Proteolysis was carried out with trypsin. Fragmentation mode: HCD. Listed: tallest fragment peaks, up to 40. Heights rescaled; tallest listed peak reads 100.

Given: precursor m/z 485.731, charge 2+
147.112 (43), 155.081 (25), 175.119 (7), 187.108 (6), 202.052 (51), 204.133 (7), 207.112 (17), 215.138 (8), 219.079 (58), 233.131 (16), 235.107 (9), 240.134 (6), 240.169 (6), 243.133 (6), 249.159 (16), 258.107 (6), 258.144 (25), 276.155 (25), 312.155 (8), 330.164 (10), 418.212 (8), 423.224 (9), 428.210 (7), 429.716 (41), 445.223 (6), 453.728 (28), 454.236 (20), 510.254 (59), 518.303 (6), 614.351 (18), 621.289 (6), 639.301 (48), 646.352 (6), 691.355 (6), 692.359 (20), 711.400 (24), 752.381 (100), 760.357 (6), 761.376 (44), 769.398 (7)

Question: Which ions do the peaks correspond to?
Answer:
ion	m/z
y1	147.112
y2	276.155
y3	423.224
y4	510.254
y5	639.301
y6	752.381
b2	219.079
y2-H2O	258.144
y5-H2O	621.289
b2-CH4SO	155.081
prec-CH4SO(2+)	453.728
internal-SF-CO	207.112
internal-LE-CO	215.138
internal-SF	235.107
internal-LE	243.133
internal-LES-H2O	312.155
internal-LES	330.164

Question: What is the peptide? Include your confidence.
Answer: AM(ox)LESFEK
Estimated probability: 0.99

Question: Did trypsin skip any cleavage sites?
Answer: There are none.

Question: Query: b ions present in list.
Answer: b2.

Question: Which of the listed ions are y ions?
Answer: y1, y2, y3, y4, y5 and y6.

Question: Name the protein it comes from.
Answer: TIGR03545 family protein (Bd2946, Q6MJ40, Bdellovibrio bacteriovorus), residues 194 to 201.